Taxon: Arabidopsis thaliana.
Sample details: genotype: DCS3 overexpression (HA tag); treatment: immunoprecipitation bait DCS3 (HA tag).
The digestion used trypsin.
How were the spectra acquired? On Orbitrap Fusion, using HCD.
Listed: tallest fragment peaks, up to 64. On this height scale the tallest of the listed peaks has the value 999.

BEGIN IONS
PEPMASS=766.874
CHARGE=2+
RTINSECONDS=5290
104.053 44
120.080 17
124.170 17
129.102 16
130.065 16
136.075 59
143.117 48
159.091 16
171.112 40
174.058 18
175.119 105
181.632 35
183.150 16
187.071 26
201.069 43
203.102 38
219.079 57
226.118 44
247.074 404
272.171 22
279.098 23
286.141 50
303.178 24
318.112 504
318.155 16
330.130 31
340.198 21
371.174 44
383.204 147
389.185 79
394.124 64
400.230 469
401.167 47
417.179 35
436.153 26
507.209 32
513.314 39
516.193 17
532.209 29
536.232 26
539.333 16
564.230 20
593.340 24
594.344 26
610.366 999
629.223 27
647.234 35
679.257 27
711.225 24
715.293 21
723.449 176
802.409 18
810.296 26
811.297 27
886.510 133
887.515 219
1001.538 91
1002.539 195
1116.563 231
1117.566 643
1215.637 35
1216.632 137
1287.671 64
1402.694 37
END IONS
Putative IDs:
1. MDAVDDYIPIPQR (99%)
Mods: none | Formula: C67H105N17O22S | Calculated monoisotopic mass: 1531.7341 Da | Matched intensity: 69% | Termini: one end was not made by the enzyme | Order not fixed by the main ion series: M1-D2
Interpreted peaks: 104.053 = imm(M); 136.075 = imm(Y); 143.117 = internal AV-CO; 171.112 = internal AV; 175.119 = y1; 187.071 = internal DA; 219.079 = a2; 226.118 = internal PQ; 247.074 = b2; 279.098 = internal DY; 286.141 = internal DAV; 303.178 = y2; 318.112 = b3; 330.130 = internal VDD; 383.204 = y3-NH3; 389.185 = a4; 394.124 = internal DDY; 400.230 = y3; 401.167 = internal DAVD; 417.179 = b4; 507.209 = internal DDYI; 513.314 = y4; 532.209 = b5; 593.340 = y5-NH3; 610.366 = y5; 629.223 = b6-H2O; 647.234 = b6; 723.449 = y6; 810.296 = b7; 811.297 = b7 iso1; 886.510 = y7; 1001.538 = y8; 1116.563 = y9; 1215.637 = y10